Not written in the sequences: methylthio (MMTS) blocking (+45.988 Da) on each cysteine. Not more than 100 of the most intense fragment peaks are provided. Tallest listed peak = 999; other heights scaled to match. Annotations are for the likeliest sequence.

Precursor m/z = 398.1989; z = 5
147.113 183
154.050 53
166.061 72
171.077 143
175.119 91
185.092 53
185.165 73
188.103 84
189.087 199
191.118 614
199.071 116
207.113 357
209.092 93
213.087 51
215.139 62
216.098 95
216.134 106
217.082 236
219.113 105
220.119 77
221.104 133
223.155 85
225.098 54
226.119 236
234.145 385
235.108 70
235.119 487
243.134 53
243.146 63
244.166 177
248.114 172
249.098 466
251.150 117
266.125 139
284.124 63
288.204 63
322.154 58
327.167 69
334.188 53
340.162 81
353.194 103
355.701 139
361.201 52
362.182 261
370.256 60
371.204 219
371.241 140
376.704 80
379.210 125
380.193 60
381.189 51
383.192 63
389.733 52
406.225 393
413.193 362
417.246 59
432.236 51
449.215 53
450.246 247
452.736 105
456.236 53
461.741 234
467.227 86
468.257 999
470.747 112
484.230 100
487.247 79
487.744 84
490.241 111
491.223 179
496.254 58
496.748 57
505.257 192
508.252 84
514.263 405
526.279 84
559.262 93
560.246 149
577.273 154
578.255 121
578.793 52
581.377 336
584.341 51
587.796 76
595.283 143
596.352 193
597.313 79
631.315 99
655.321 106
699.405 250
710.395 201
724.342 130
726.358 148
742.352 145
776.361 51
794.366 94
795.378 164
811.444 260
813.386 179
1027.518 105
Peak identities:
147.113,y1
234.145,y2
371.204,y3
468.257,y4
596.352,y5
710.395,y6
355.701,y6++
811.444,y7
406.225,y7++
470.747,y8++
1027.518,y9
514.263,y9++
587.796,y10++
631.315,y11++
219.113,b2
484.230,b4
597.313,b5
726.358,b6
813.386,b7
216.134,y2-H2O
353.194,y3-H2O
450.246,y4-H2O
226.119,y4-NH3++
461.741,y8-H2O++
505.257,y9-H2O++
578.793,y10-H2O++
795.378,b7-H2O
191.118,a2
456.236,a4
188.103,TN-CO internal
189.087,ES-CO internal
199.071,ES-H2O internal
207.113,SF-CO internal
215.139,IE-CO internal
216.098,TN internal
217.082,ES internal
223.155,HI-CO internal
225.098,HS internal
235.108,SF internal
235.119,PH internal
243.134,IE internal
243.146,NK internal
251.150,HI internal
266.125,QH internal
322.154,PHS internal
362.182,HIE-H2O internal
379.210,QHI internal
380.193,HIE internal
413.193,FQH internal
467.227,HIES internal
508.252,QHIE internal
526.279,FQHI internal
Proposed peptide: AFQHIESFSETNKPHSK (99%)
Formula: C88H131N25O28 | Calculated mass: 1985.9595 Da | Precursor mass error: -0.7 ppm | Explained intensity: 65% | Backbone bonds with an ion: 14 of 16 | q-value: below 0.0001 | Neutral mass: 1985.958 Da

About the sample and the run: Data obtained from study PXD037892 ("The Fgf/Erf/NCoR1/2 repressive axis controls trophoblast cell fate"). Organism(s): Mus musculus. Protease for the digest: trypsin. Ion dissociation was performed by HCD.